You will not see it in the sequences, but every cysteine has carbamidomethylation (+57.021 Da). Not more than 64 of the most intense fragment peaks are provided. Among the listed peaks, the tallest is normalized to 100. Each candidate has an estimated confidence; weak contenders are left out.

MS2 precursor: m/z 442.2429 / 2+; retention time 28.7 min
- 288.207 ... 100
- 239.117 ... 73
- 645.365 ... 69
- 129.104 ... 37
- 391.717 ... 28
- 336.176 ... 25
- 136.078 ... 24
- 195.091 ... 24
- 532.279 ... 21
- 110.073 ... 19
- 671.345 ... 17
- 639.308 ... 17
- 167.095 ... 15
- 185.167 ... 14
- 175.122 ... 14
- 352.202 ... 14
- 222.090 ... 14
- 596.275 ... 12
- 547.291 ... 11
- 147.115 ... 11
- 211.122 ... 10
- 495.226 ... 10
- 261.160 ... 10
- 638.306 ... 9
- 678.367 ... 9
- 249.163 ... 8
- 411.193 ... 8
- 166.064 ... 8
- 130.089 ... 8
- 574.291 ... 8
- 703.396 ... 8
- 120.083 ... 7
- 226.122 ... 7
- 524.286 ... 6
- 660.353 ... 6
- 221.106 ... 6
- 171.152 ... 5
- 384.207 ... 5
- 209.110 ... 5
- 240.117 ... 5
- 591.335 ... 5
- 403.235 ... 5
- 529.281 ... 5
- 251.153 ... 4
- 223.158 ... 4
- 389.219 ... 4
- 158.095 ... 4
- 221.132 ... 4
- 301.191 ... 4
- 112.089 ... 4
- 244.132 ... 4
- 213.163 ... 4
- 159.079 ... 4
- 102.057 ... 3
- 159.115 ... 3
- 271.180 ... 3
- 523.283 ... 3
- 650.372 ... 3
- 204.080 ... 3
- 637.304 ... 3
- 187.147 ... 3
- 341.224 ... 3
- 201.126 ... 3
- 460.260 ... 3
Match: THIEDLR
Confidence: very strong
Mods: none; Molecular formula: C37H62N12O13; Calculated mass: 882.4559 Da; Precursor error: +17.3 ppm; Matched intensity: 51%; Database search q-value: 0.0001; Protein match: DNA topoisomerase 4 subunit A (parC, A0AAW9JUK9); Taxon: Carnobacterium maltaromaticum; Measured neutral mass: 882.471 Da
Peaks accounted for:
- 288.207 ... 100 y2
- 239.117 ... 73 b2
- 645.365 ... 69 y5
- 129.104 ... 37 unknown
- 391.717 ... 28 y6++
- 336.176 ... 25 unknown
- 136.078 ... 24 unknown
- 195.091 ... 24 unknown
- 532.279 ... 21 y4
- 110.073 ... 19 H immonium
- 671.345 ... 17 unknown
- 639.308 ... 17 unknown
- 167.095 ... 15 unknown
- 185.167 ... 14 unknown
- 175.122 ... 14 y1
- 352.202 ... 14 b3
- 222.090 ... 14 unknown
- 596.275 ... 12 b5
- 547.291 ... 11 unknown
- 147.115 ... 11 unknown
- 211.122 ... 10 a2
- 495.226 ... 10 internal HIED
- 261.160 ... 10 unknown
- 638.306 ... 9 unknown
- 678.367 ... 9 unknown
- 249.163 ... 8 unknown
- 411.193 ... 8 unknown
- 166.064 ... 8 unknown
- 130.089 ... 8 unknown
- 574.291 ... 8 unknown
- 703.396 ... 8 unknown
- 120.083 ... 7 unknown
- 226.122 ... 7 unknown
- 524.286 ... 6 unknown
- 660.353 ... 6 unknown
- 221.106 ... 6 b2-H2O
- 171.152 ... 5 unknown
- 384.207 ... 5 unknown
- 209.110 ... 5 unknown
- 240.117 ... 5 unknown
- 591.335 ... 5 unknown
- 403.235 ... 5 y3
- 529.281 ... 5 unknown
- 251.153 ... 4 internal HI
- 223.158 ... 4 internal HI-CO
- 389.219 ... 4 unknown
- 158.095 ... 4 y1-NH3
- 221.132 ... 4 unknown
- 301.191 ... 4 unknown
- 112.089 ... 4 R-NH3 immonium
- 244.132 ... 4 unknown
- 213.163 ... 4 unknown
- 159.079 ... 4 unknown
- 102.057 ... 3 E immonium
- 159.115 ... 3 unknown
- 271.180 ... 3 y2-NH3
- 523.283 ... 3 unknown
- 650.372 ... 3 unknown
- 204.080 ... 3 unknown
- 637.304 ... 3 unknown
- 187.147 ... 3 unknown
- 341.224 ... 3 unknown
- 201.126 ... 3 unknown
- 460.260 ... 3 unknown

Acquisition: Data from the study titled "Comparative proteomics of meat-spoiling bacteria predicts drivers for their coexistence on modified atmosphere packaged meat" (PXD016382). Experimental condition: material: bacterial cells; medium: meat simulation medium; time: exponential growth phase. Protein digestion was performed with trypsin. Instrument: Q Exactive HF-X, HCD.